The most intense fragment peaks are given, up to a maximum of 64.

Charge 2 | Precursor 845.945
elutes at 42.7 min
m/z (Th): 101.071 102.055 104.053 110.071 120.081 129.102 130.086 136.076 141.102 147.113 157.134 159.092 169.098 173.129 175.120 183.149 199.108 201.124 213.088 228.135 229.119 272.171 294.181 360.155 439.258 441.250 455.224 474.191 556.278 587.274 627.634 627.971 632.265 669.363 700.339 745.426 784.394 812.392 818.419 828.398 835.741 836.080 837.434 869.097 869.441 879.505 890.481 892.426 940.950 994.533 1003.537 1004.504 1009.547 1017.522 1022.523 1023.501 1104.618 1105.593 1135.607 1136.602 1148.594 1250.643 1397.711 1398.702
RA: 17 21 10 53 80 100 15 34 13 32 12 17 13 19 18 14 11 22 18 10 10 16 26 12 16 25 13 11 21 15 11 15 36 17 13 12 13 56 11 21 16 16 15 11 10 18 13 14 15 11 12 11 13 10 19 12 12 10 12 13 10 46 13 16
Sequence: SDRDLPQPILDFFK
Estimated probability: 99%
Modified residues: none | Calculated mass: 1689.8726 Da | Share of listed intensity explained: 51% | Organism: Akkermansia muciniphila | Stretches of unproven order: S1-D4, P6-Q7
Marked peaks: 147.113 (y1 +K), 294.181 (y2 +F), 441.250 (y3 +F), 556.278 (y4 +D), 669.363 (y5 +L), 879.505 (y7 +PI), 1104.618 (y9 +PQ), 474.191 (b4), 587.274 (b5 +L), 812.392 (b7 +PQ), 455.224 (b8(2+) +P), 1022.523 (b9 +I), 1135.607 (b10 +L), 1250.643 (b11 +D), 1397.711 (b12 +F), 129.102 (y1-18), 130.086 (y1-17), 892.426 (b8-17), 1004.504 (b9-18), 784.394 (a7), 994.533 (a9), 837.434 (p-17(2+)), 439.258 (int(PILD)), 101.071 (immonium Q), 120.081 (immonium F), 1136.602 (b10 isotope)

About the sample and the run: Organism(s): Akkermansia muciniphila ATCC BAA-835. Recorded for this sample: strain: MucT (ATCC BAA-835); material: cells; medium: basal medium; treatment: vehicle control; time: 21 h. The digest was prepared with trypsin. Spectra were recorded on Orbitrap Exploris 480 using HCD fragmentation.